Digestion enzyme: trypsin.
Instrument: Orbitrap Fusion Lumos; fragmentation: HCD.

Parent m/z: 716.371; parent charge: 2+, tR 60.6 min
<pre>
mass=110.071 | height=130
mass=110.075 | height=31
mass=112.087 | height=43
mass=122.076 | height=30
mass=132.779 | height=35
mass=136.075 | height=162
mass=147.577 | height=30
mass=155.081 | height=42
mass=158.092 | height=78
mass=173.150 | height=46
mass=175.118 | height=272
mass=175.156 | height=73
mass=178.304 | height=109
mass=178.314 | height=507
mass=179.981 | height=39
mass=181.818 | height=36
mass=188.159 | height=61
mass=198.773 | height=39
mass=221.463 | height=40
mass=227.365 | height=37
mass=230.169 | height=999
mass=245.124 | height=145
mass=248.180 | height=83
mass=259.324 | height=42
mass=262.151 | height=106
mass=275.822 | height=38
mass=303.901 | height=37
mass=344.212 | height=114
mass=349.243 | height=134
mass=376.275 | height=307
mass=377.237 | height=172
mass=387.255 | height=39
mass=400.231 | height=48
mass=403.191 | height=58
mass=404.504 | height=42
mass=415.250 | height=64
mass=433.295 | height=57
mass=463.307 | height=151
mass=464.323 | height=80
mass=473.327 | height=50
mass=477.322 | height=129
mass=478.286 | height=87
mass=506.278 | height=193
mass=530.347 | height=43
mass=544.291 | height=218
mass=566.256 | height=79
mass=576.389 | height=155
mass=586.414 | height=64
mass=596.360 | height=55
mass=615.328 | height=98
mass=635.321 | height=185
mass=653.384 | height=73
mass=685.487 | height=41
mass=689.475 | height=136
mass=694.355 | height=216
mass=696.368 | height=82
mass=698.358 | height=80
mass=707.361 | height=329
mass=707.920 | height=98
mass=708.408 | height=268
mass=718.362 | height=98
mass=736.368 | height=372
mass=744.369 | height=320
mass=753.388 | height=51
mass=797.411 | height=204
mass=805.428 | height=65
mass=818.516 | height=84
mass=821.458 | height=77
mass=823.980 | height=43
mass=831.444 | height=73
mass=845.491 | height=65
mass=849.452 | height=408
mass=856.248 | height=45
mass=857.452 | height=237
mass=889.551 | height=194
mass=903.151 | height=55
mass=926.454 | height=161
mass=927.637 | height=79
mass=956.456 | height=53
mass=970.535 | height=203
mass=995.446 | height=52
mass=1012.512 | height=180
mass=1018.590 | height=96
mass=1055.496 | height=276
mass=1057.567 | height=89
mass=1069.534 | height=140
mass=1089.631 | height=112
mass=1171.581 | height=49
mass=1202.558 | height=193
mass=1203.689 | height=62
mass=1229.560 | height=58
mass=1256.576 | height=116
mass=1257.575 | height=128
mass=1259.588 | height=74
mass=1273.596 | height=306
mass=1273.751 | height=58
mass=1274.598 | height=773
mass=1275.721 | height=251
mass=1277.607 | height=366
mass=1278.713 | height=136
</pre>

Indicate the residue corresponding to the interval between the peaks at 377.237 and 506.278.
The residue matching the gap of 129.041 is glutamate (E), residue mass 129.043.

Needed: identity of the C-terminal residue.
R (arginine).

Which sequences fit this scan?
(tmt)-FEETLYGTSR
Confidence: 99%

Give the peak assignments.
m/z 112.087: immonium R-NH3
m/z 136.075: immonium Y
m/z 158.092: y1-NH3
m/z 175.118: y1
m/z 230.169: intact tag
m/z 245.124: y2-NH3
m/z 262.151: y2
m/z 349.243: a1
m/z 377.237: b1
m/z 403.191: y4-NH3
m/z 478.286: a2
m/z 506.278: b2
m/z 566.256: y5-NH3
m/z 635.321: b3
m/z 696.368: y6
m/z 707.361: precursor-H2O(2+)
m/z 718.362: b4-H2O
m/z 736.368: b4
m/z 797.411: y7
m/z 821.458: a5
m/z 831.444: b5-H2O
m/z 849.452: b5
m/z 926.454: y8
m/z 1012.512: b6
m/z 1055.496: y9
m/z 1069.534: b7
Apparently also in the isolation window: (tmt)-NAEAELLSK(tmt)/2 at m/z 716.93, with y1 376.275, b2 415.250, y2 463.307, b3 544.291, y3 576.389, b4 615.328, y4 689.475, b5 744.369, y5 818.516, b6 857.452, y6 889.551, b7 970.535, y7 1018.590, b8 1057.567, y8 1089.631